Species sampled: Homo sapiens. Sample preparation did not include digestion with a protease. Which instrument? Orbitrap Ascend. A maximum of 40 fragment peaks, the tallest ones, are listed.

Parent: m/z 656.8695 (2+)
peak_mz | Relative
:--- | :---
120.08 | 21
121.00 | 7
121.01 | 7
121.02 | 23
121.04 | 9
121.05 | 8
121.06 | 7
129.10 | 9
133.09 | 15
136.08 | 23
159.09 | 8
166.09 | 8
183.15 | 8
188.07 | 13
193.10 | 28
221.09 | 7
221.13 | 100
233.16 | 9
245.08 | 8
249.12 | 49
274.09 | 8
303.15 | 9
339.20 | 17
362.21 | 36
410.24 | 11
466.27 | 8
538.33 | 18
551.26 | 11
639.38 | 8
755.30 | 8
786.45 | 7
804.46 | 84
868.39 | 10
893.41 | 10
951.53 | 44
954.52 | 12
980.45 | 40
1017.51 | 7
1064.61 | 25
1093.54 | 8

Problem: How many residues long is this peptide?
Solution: A total of 11 residues.

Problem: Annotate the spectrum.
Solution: 166.09 y1, 466.27 y4, 804.46 y7, 951.53 y8, 1064.61 y9, 249.12 b2, 362.21 b3, 786.45 y7-H2O, 221.13 a2, 339.20 int PIQ, 410.24 int PIQA, 538.33 int PIQAK, 639.38 int PIQAKT, 120.08 F immonium

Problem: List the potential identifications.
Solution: TFLFPIQAKTF, confident, 99%
Likely co-fragmented peptide: GYLSDNIFTHF [z=2] - 221.09 b2, 303.15 y2, 551.26 y4, 893.41 y7, 980.45 y8, 1093.54 y9